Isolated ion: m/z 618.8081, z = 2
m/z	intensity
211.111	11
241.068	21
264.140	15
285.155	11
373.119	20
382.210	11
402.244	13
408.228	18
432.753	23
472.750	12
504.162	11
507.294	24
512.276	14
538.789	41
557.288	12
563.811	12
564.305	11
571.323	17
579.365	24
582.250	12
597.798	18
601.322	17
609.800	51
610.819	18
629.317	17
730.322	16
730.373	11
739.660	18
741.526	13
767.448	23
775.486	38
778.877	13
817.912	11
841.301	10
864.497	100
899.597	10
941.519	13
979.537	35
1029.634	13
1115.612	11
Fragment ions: 408.228 y3 +NFK, 507.294 y4 +V, 767.448 y6 +FL, 864.497 y7 +P, 432.753 y7 2+, 979.537 y8 +D, 538.789 y9 2+ +P, 373.119 b3 +C[Carbamidomethyl]PD, 730.322 b6 +PFL, 609.800 p-H2O 2+, 571.323 int PFLVN
First choice: C[Carbamidomethyl]PDPFLVNFK
Est. probability: 99%
Other contenders: none
Modified residues: carbamidomethylation on C1
Calculated mass: 1235.6009 Da
Share of listed intensity explained: 47%
Bond coverage: 6 of 9
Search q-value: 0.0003

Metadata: Sample organism: Adineta vaga. Sample conditions: material: whole animal soluble protein extract. Proteins were subjected to digestion with trypsin. Spectra from timsTOF Pro.